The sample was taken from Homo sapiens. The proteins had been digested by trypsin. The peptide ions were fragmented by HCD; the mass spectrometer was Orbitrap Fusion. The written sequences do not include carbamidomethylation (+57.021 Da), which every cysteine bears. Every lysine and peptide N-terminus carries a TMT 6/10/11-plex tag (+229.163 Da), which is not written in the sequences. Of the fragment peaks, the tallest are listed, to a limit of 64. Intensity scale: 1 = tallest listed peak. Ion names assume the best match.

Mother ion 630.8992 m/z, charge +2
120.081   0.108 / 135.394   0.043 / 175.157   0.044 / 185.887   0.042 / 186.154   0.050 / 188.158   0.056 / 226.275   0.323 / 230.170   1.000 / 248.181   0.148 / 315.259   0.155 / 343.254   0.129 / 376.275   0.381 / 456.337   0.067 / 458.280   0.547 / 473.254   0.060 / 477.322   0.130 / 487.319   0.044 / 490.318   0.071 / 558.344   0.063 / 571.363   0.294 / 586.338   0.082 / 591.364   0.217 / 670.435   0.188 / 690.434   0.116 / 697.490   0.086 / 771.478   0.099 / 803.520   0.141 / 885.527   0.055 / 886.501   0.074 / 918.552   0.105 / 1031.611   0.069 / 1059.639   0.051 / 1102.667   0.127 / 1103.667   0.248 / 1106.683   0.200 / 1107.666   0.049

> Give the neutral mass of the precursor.
1259.784 Da. Working: subtract the proton mass 1.00728 from the m/z, then multiply by 2.

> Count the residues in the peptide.
Residue count: 7.

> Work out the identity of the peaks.
y1 +K (376.275), y2 +N (490.318), y3 +T (591.364), y4 +V (690.434), y5 +L (803.520), y6 +D (918.552), b1 +L (343.254), b2 +D (458.280), b3 +L (571.363), b4 +V (670.435), b5 +T (771.478), b6 +N (885.527), a1 (315.259), whole tag (230.170)

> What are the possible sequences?
1. LDLVTNK: high

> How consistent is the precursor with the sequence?
Since the calculated m/z is 630.9000, the error works out to -1.3 ppm.

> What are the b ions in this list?
b1, b2, b3, b4, b5 and b6.

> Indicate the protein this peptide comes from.
Protein BANP (BANP, Q8N9N5), residues 81 to 87.